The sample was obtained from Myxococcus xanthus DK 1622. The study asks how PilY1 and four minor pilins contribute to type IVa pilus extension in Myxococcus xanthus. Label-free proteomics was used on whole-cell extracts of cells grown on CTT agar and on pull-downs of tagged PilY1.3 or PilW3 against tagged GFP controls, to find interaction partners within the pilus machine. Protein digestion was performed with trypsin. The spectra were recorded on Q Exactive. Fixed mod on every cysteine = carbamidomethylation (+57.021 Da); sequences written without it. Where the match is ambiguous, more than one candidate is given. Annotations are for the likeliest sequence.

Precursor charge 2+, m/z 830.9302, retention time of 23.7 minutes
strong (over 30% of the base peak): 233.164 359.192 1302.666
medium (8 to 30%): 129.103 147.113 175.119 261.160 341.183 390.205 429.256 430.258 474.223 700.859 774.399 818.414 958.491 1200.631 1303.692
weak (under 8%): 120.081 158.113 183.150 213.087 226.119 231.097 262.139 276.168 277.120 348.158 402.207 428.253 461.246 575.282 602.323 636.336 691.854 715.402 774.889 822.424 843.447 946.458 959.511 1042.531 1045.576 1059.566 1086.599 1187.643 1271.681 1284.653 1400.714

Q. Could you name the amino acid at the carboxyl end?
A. Lysine, i.e. K.

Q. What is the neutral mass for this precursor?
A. 1659.846 Da, obtained as 2 × (m/z − 1.00728).

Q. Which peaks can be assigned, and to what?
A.
147.113 y1 +K
262.139 y2 +D
359.192 y3 +P
474.223 y4 +D
602.323 y5 +K
715.402 y6 +L
843.447 y7 +Q
958.491 y8 +D
1086.599 y9 +K
1200.631 y10 +N
1271.681 y11 +A
636.336 y11++
1400.714 y12 +E
700.859 y12++
774.399 y13++ +F
261.160 b2 +IF
390.205 b3 +E
461.246 b4 +A
575.282 b5 +N
818.414 b7 +KD
946.458 b8 +Q
1059.566 b9 +L
1187.643 b10 +K
1302.666 b11 +D
129.103 y1-H2O
341.183 y3-H2O
1042.531 b9-NH3
1284.653 b11-H2O
691.854 b12-NH3++
233.164 a2
822.424 precursor-NH3++
213.087 internal-DP
277.120 internal-FE
348.158 internal-FEA
120.081 F immonium

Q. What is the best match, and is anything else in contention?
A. IFEANKDQLKDPDK - 99%

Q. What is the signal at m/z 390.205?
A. That's b3 at m/z 390.205, in other words the first 3 residues (IFE), charge 1+.

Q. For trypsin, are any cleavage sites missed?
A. 2 left uncut: after K6 and K10.

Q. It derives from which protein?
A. Potassium binding protein Kbp (MXAN_5478, Q1D152), residues 56 to 69.

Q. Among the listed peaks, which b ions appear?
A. b2, b3, b4, b5, b7, b8, b9, b10 and b11.